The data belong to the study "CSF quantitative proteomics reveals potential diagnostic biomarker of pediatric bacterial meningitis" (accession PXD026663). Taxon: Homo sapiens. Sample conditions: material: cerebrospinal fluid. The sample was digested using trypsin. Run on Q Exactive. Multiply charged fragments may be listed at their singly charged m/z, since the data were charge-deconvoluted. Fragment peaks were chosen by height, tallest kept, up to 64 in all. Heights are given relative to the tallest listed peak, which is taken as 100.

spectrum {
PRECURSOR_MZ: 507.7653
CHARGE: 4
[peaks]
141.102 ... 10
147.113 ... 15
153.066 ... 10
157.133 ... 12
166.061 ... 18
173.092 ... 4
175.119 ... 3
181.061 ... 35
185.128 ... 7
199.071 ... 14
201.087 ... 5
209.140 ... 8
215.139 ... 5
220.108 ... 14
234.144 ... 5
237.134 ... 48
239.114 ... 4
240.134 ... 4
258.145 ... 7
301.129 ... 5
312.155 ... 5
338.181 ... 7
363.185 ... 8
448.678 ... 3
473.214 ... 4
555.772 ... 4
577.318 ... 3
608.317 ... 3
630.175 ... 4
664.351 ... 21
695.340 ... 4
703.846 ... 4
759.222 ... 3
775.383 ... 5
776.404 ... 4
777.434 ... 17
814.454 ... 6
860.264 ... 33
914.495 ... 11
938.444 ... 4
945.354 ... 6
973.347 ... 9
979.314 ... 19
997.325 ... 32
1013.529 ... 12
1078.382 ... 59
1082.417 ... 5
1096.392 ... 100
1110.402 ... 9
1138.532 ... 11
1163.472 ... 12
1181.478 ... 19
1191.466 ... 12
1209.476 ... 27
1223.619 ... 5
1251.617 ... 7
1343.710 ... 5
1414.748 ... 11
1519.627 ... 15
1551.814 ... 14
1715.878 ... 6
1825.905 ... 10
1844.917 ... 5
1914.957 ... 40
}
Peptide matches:
1. LAEYHAKATEHLSTLSEK | 0.99
Matched intensity: 25%; Bond coverage: 12 of 17; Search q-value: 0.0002; Organism: Homo sapiens; Observed mass: 2027.032 Da; Order taken from the database: E3-Y4, A8-E10, T14-L15, S16-E17
Annotated peaks: 147.11 -> y1 | 157.13 -> a2 | 173.09 -> y3-H2O++ | 185.13 -> b2 | 258.15 -> y2-H2O | 338.18 -> int HLS | 363.19 -> y3 | 577.32 -> y5 | 608.32 -> y11++ | 664.35 -> y6 | 776.40 -> y14++ | 777.43 -> y7 | 914.50 -> y8 | 1223.62 -> a11 | 1251.62 -> b11 | 1343.71 -> y12 | 1414.75 -> y13 | 1551.81 -> y14 | 1825.91 -> y16-H2O | 1914.96 -> y17